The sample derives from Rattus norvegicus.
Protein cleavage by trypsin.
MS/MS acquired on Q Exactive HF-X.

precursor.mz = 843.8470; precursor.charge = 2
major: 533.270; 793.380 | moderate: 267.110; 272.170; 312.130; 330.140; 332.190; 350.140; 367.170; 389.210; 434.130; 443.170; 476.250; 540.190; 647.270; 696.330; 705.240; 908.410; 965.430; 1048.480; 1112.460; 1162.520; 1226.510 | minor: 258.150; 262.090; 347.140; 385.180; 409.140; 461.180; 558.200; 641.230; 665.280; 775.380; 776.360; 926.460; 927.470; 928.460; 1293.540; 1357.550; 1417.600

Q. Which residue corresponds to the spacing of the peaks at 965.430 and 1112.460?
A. A residue mass of 147.035, that of methionine (M) with oxidation, matches the observed gap of 147.030.

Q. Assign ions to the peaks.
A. 332.190 [y3], 389.210 [y4], 476.250 [y5], 533.270 [y6], 696.330 [y7], 793.380 [y8], 908.410 [y9], 965.430 [y10], 1112.460 [y11], 1226.510 [y12], 1357.550 [y13], 330.140 [b5], 461.180 [b6], 775.380 [y8-H2O], 776.360 [y8-NH3], 312.130 [b5-H2O], 443.170 [b6-H2O], 558.200 [b7-NH3], 705.240 [b8-NH3], 347.140 [int TMN], 434.130 [int NM[+15.9949]GD]

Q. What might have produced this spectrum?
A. GGGGTMNM[+15.9949]GDPYGSGGQK
Assignment confidence: confident